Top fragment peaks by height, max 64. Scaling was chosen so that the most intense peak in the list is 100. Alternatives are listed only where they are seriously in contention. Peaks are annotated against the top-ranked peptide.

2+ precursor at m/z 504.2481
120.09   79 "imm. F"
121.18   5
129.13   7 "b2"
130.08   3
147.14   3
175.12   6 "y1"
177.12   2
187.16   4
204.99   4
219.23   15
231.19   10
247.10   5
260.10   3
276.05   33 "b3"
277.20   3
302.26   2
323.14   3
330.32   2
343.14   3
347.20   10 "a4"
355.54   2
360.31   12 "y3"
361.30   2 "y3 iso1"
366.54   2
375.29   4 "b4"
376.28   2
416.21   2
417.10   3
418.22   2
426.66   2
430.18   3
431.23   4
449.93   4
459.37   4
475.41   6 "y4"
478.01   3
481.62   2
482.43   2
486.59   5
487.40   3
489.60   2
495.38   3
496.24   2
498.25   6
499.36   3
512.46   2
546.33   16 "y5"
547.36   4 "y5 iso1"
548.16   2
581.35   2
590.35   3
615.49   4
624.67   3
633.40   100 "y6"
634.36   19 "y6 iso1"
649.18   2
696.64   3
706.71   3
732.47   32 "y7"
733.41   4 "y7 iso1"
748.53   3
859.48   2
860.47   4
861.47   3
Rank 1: AGFVSADNAR
Match probability: 99%
Mass error: -1.5 ppm
Intensity explained: 67%
Backbone bonds with an ion: 7 of 9
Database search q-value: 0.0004
Measured neutral mass: 1006.482 Da

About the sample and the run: The sample comes from Methylorubrum extorquens PA1. The sample: strain: PA1; material: bacterial cells. The protease used was trypsin. The peptide ions were fragmented by HCD; the mass spectrometer was Orbitrap Fusion. MS2 resolution: low (0.5 m/z tolerance).